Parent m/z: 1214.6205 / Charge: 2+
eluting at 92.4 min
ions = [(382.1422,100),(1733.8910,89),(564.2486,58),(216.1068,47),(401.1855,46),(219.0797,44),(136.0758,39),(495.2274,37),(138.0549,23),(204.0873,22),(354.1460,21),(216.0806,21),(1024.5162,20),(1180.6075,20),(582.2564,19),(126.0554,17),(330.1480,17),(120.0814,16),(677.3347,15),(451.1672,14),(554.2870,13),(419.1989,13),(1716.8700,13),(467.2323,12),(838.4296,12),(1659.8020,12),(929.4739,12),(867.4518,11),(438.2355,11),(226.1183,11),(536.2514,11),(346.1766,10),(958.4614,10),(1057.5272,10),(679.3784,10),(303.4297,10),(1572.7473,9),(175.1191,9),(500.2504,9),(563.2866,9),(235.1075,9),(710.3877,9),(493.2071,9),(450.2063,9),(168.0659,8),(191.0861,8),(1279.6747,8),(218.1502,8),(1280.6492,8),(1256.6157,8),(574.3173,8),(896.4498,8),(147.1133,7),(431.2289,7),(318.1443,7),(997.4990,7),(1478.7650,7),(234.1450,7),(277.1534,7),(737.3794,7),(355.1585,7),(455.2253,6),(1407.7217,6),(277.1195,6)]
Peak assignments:
- b3+, 382.1422
- y16+, 1733.8910
- b5-H2O+, 564.2486
- b2+, 219.0797
- imm(Y), 136.0758
- b4+, 495.2274
- a3+, 354.1460
- y8+, 1024.5162
- y10+, 1180.6075
- b5+, 582.2564
- b6-H2O+, 677.3347
- y16-NH3+, 1716.8700
- a4+, 467.2323
- y7+, 838.4296
- y16++, 867.4518
- int AY, 235.1075
- a2+, 191.0861
- y11+, 1279.6747
- y2+, 218.1502
- y5+, 574.3173
- y1+, 147.1133
- b4-CH4SO+, 431.2289
- b3-CH4SO+, 318.1443
- y13+, 1478.7650
- int YL, 277.1534
- y6+, 737.3794
- int PGTAQ, 455.2253
- y12+, 1407.7217
Match: M[+15.9949]AYLSIPGTAQVGVWTYNLEAK (99%)
Chemical formula: C111H170N26O33S; Theoretical neutral mass: 2427.2144 Da; Error: +4.9 ppm; Cleavages seen: 15 of 21; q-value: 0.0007; Source protein: Calcium-activated chloride channel regulator 4A (Clca4a, Q6Q473); Location: 552-573; Species: Mus musculus
Likely co-fragmented peptide: FESFFLSSTQAQQSYLQGFSK, 2+, precursor 1215.59. Ions: y2+ 234.1450, b2+ 277.1195, y4+ 438.2355, y6+ 679.3784, y8+ 929.4739, y9+ 1057.5272, y15+ 1659.8020

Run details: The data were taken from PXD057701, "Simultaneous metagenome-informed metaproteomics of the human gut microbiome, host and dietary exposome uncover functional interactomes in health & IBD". Species in the dataset: Homo sapiens and Mus musculus. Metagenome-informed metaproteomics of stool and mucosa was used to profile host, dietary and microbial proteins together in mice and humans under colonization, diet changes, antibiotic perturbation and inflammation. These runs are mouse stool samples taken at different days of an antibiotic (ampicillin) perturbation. Enzyme: trypsin. Fragmentation type: HCD.